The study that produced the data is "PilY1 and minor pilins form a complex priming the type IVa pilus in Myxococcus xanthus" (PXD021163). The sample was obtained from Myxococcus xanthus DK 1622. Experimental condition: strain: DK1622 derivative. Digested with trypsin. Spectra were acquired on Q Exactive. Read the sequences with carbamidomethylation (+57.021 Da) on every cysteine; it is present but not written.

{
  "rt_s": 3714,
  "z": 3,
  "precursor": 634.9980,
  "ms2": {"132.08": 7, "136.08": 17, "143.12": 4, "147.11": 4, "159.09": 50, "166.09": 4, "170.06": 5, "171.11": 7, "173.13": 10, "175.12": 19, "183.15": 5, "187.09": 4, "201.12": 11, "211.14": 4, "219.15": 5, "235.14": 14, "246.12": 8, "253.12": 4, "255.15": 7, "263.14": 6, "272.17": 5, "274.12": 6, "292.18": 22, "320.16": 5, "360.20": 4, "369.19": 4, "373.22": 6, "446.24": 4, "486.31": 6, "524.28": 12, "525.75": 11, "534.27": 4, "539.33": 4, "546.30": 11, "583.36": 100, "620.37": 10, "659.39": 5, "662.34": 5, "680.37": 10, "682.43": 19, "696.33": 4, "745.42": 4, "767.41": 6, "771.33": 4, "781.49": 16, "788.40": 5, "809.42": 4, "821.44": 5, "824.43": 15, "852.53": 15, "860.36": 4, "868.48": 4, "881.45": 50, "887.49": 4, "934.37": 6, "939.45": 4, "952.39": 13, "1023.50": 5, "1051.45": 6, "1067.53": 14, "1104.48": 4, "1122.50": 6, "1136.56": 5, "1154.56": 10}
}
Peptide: VYSGTEGEEVAVVPLTPR (prob. 99%)
Modified residues: none
Bond coverage: 10 of 17
Species: Myxococcus xanthus
Stretches of unproven order: V1-Y2, S3-E9
Peak identities:
* 136.08 = Y immonium
* 143.12 = internal-VA-CO
* 171.11 = internal-VA
* 175.12 = y1
* 183.15 = internal-PL-CO
* 211.14 = internal-PL
* 235.14 = a2
* 255.15 = y2-NH3
* 263.14 = b2
* 272.17 = y2
* 292.18 = y5++
* 373.22 = y3
* 486.31 = y4
* 583.36 = y5
* 682.43 = y6
* 781.49 = y7
* 852.53 = y8
* 934.37 = b9-H2O
* 952.39 = b9
* 1051.45 = b10
* 1104.48 = b11-H2O
* 1122.50 = b11
Another precursor seems to contribute: ISWGGSGVFTTR (2+), giving b2 201.12, y4 524.28, y6 680.37, y8 824.43, y9 881.45, y10 1067.53, y11 1154.56